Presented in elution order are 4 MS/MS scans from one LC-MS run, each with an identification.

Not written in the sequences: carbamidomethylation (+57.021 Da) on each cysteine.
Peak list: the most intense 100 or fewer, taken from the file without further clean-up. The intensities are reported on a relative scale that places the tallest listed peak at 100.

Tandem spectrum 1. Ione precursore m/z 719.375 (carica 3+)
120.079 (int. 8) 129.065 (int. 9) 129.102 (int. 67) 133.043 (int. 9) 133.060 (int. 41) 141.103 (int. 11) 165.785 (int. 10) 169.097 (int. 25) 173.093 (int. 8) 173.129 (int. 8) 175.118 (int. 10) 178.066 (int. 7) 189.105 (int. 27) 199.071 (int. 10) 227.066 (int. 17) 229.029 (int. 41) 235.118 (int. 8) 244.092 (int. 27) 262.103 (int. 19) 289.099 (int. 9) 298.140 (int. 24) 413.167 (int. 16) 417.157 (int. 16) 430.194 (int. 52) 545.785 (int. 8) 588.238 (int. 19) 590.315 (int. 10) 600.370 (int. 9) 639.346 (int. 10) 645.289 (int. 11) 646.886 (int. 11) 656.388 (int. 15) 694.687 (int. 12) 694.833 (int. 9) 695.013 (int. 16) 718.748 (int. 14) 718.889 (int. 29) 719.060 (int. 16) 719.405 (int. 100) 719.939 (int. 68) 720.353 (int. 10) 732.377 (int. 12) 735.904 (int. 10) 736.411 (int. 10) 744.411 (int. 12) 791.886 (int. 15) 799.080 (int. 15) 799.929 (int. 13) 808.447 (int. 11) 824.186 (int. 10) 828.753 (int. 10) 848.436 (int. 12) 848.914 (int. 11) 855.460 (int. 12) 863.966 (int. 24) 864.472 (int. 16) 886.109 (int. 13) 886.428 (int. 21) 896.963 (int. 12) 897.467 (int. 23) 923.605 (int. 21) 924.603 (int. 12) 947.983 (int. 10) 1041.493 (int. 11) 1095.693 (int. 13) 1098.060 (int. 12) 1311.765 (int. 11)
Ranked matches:
  KLERALLVTASQCQQPAEN [0.90]
Elemental formula: C90H154N28O31S | Bond coverage: 7 of 18 | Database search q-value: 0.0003 | Order not fixed by the main ion series: K1-V8, T9-A10, S11-C13, P16-A17
Fragment assignments: 133.043 is imm(C(cam)) | 133.060 is y1+ | 244.092 is y2-H2O+ | 262.103 is y2+ | 298.140 is internal PAE | 413.167 is y4-NH3+ | 417.157 is internal QCQ | 430.194 is y4+ | 646.886 is b12-H2O++ | 735.904 is b13++ | 736.411 is b13++ isotope | 799.929 is b14++ | 855.460 is b15-NH3++ | 863.966 is b15++ | 864.472 is b15++ isotope | 923.605 is b8+ | 924.603 is b8+ isotope | 1095.693 is b10+

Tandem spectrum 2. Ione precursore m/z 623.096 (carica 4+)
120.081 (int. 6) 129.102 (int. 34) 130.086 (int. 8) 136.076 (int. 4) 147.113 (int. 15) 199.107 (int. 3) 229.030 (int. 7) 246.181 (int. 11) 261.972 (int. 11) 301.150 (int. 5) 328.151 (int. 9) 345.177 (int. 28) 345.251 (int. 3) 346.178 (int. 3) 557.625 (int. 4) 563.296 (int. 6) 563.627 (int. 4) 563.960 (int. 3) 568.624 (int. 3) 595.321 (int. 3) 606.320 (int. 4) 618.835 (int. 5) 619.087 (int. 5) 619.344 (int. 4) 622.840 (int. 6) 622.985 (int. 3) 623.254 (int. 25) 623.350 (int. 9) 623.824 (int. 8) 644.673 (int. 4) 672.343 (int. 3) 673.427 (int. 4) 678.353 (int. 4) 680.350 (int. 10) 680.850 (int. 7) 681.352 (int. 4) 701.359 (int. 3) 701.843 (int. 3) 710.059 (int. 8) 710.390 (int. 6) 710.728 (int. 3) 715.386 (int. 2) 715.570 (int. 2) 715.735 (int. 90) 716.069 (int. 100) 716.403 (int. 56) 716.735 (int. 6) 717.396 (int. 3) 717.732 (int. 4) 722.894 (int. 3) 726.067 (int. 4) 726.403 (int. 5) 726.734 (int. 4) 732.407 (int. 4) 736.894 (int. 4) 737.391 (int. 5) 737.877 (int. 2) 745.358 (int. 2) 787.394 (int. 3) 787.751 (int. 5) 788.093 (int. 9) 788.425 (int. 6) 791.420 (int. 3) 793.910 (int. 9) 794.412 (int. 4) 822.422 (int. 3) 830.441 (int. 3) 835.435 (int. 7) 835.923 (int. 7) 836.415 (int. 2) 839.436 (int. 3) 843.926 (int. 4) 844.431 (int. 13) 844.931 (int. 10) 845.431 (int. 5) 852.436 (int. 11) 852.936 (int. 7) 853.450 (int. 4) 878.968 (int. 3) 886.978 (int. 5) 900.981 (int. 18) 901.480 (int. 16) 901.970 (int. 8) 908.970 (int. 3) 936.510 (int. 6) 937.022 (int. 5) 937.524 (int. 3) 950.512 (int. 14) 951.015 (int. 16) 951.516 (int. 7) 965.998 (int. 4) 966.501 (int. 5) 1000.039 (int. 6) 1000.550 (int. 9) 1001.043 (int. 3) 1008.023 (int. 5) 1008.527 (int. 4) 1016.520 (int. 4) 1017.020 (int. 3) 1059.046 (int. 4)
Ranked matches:
  KTDPRSMNSRVFIGNLNTLVVK [0.90]
Elemental formula: C108H185N33O32S | Bond coverage: 8 of 21 | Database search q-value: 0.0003 | Order not fixed by the main ion series: K1-D3, P4-N15
Fragment assignments: 120.081 is imm(F) | 129.102 is y1-H2O+ | 130.086 is y1-NH3+ | 147.113 is y1+ | 246.181 is y2+ | 328.151 is b3-NH3+ | 345.177 is b3+ | 345.251 is y3+ | 346.178 is b3+ isotope | 568.624 is b15+++ | 606.320 is b16+++ | 618.835 is p-NH3++++ | 619.087 is p-NH3++++ isotope | 673.427 is y6+ | 701.359 is b12-H2O++ | 701.843 is b12-NH3++ | 715.735 is y19+++ | 716.069 is y19+++ isotope | 716.403 is y19+++ 2nd isotope | 716.735 is y19+++ 3rd isotope | 843.926 is b15-NH3++ | 852.436 is b15++ | 852.936 is b15++ isotope | 908.970 is b16++ | 965.998 is b17++ | 966.501 is b17++ isotope | 1016.520 is b18++ | 1017.020 is b18++ isotope

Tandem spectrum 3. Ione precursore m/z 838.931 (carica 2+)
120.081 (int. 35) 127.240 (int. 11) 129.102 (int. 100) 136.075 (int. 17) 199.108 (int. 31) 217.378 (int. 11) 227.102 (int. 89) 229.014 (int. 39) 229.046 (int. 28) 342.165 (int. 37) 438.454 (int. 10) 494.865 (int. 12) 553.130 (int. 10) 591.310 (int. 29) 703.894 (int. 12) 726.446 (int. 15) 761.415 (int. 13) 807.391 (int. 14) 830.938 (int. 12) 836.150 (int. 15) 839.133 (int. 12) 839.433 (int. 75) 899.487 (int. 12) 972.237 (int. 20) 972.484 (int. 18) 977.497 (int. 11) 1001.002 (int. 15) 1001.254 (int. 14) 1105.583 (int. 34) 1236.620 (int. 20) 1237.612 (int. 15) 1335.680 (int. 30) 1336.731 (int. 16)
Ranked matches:
  KGINTLVTYDMVPEP [0.90]
Elemental formula: C75H121N17O24S | Bond coverage: 4 of 14 | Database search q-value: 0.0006 | Order not fixed by the main ion series: K1-V7, T8-D10, P13-P15
Fragment assignments: 136.075 is imm(Y) | 227.102 is y2-H2O+ | 342.165 is y3+ | 726.446 is b7+ | 1105.583 is b10+ | 1236.620 is b11+ | 1335.680 is b12+

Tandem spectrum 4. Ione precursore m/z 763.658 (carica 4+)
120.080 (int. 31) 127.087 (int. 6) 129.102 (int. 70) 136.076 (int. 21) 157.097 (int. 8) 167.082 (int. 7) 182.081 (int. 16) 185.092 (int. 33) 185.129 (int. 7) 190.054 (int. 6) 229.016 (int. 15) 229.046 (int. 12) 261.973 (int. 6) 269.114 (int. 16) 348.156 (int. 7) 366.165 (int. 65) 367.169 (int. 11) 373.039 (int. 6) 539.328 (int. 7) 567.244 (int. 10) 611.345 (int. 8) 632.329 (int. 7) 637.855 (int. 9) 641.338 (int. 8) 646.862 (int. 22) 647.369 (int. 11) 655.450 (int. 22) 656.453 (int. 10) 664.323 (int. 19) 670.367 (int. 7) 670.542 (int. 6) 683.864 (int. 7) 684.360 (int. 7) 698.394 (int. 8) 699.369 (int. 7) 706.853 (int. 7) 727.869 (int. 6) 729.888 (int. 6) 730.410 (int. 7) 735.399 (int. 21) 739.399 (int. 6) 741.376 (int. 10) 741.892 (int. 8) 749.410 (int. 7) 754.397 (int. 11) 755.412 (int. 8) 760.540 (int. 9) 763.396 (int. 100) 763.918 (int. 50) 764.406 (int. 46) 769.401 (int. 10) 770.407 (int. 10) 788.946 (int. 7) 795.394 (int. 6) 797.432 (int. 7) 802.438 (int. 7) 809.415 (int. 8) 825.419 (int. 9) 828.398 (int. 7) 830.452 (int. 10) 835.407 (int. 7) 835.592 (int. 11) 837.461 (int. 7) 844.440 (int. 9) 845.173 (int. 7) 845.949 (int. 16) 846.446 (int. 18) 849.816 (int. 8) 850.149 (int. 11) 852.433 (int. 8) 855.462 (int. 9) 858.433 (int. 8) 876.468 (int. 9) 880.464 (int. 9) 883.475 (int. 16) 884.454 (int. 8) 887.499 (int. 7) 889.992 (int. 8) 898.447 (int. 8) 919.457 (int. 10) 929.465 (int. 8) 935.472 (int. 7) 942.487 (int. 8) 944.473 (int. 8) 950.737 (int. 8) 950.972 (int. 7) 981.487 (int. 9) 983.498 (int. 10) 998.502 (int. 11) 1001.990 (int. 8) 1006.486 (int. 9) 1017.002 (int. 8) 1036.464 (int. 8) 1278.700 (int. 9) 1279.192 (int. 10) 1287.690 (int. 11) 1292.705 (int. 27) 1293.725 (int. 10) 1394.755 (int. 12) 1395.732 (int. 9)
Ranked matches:
  KKILATPPQEDAPSVDIANIRMPSLPSY [0.90]
Elemental formula: C136H223N35O42S | Bond coverage: 8 of 27 | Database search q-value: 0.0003 | Order not fixed by the main ion series: I3-T6, P7-D11, P13-D16, I17-L25
Fragment assignments: 129.102 is b2++ | 136.076 is imm(Y) | 182.081 is y1+ | 269.114 is y2+ | 348.156 is y3-H2O+ | 366.165 is y3+ | 367.169 is y3+ isotope | 567.244 is internal PPQED | 611.345 is b11++ | 637.855 is b12-H2O++ | 646.862 is b12++ | 647.369 is b12++ isotope | 655.450 is b6+ | 656.453 is b6+ isotope | 845.949 is b16++ | 846.446 is b16++ isotope | 880.464 is y16++

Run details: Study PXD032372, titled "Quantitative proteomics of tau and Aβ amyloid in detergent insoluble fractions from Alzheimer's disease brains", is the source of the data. The sample derives from Homo sapiens. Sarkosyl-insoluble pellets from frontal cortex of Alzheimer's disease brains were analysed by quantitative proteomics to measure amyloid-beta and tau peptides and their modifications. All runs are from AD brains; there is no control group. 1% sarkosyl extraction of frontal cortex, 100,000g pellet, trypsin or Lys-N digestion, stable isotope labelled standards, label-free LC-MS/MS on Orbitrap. For digestion, Lys-N was used. The instrument in this experiment was Orbitrap Eclipse; ions were fragmented by HCD.